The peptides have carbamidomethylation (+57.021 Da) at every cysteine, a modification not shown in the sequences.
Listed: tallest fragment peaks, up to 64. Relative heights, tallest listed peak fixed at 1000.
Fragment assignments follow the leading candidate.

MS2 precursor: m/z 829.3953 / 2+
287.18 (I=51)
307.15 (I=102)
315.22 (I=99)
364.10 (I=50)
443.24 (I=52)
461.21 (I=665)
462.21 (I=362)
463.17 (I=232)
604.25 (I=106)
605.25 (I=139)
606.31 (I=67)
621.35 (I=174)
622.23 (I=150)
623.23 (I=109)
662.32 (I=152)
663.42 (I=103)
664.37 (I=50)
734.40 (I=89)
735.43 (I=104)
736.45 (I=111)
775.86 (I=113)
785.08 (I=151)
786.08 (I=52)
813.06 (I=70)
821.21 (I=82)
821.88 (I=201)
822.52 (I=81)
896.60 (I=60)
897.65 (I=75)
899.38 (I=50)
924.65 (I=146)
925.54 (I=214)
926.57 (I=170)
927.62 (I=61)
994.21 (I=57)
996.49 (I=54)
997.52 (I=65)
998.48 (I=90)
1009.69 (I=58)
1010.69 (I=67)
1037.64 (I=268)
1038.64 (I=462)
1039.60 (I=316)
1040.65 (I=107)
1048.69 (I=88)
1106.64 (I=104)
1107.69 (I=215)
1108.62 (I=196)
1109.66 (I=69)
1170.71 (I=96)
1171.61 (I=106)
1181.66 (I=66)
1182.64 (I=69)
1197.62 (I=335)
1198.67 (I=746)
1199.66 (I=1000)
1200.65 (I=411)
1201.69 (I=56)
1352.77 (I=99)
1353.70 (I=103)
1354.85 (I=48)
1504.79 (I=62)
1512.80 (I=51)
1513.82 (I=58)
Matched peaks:
307.15	y(2)+ +CK
364.10	y(3)+ +G
461.21	y(4)+ +P
621.35	y(5)+ +C
734.40	y(6)+ +L
996.49	y(8)+ +YV
662.32	b(5)+
924.65	b(7)+ +YV
1037.64	b(8)+ +L
1197.62	b(9)+ +C
443.24	y(4)-H2O+
604.25	y(5)-NH3+
896.60	a(7)+
1009.69	a(8)+
Best hit: RYVNEYVLCPGCK
Estimated probability: 0.99
Calculated monoisotopic mass: 1656.7752 Da
Bonds covered: 6 of 12
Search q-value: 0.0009
Source protein: Eukaryotic translation initiation factor 2 subunit beta (CHLRE_12g531550v5, A0A2K3D4U8)
Residues: 217-229
Observed mass: 1656.776 Da

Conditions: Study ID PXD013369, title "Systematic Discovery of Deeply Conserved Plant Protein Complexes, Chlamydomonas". The sample was obtained from Chlamydomonas reinhardtii. Proteolytic enzyme: trypsin. MS2 resolution: low (0.5 m/z tolerance).